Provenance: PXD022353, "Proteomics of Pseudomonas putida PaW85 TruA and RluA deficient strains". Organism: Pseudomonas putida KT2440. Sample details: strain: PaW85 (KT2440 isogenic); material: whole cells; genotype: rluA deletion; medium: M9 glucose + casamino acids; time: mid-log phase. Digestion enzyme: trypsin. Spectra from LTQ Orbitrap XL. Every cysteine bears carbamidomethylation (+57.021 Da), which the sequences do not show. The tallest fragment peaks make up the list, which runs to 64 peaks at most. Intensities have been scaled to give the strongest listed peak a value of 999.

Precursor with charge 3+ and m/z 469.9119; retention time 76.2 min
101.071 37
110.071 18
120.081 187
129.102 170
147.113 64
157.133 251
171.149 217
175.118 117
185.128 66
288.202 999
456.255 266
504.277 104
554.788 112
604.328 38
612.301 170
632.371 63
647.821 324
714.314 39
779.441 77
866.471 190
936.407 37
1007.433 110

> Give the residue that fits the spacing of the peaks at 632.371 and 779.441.
Between the peaks lies a gap of 147.070, matching phenylalanine (F), for which the residue mass is 147.068.

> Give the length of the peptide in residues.
12 residues long.

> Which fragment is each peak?
ion	m/z
y1 +R	175.118
y2 +L	288.202
y4 +TD	504.277
y5 +K	632.371
y6 +F	779.441
y7 +S	866.471
y9++ +NQ	554.788
y10++ +D	612.301
y11++ +A	647.821
b2 +IA	185.128
a2	157.133
imm Q	101.071
imm F	120.081

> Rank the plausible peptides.
IADNQSFKTDLR
Match probability: 0.99
Alternatives: none

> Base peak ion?
At m/z 288.202 the ion is y2, which denotes the last 2 residues (LR), charge 1+.

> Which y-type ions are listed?
y1, y2, y4, y5, y6, y7, y9, y10 and y11.